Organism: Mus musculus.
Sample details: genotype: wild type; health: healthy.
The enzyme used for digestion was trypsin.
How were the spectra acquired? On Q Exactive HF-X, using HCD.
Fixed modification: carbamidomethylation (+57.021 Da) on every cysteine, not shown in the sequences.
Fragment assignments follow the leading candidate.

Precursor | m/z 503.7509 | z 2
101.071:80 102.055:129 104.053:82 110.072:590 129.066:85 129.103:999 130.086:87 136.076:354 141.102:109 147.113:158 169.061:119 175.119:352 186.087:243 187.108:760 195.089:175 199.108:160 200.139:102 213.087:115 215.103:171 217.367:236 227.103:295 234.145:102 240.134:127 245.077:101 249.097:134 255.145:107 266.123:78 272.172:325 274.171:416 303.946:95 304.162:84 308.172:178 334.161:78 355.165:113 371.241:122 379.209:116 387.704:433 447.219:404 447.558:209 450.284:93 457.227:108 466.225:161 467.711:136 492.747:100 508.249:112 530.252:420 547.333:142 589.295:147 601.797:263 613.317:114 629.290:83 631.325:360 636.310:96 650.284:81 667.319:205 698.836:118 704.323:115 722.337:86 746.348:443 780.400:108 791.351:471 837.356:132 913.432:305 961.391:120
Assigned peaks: y1 (175.119); y2 (304.162); y4 (530.252); y5 (667.319); y5++ (334.161); y6 (780.400); b2 (227.103); y5-NH3 (650.284); a2 (199.108); imm E (102.055); imm H (110.072)
Interpretation: PEIHPEER (prob. 0.98)
Monoisotopic mass: 1005.4880 Da
Precursor error: -0.7 ppm
Explained intensity: 19%
Neutral mass: 1005.487 Da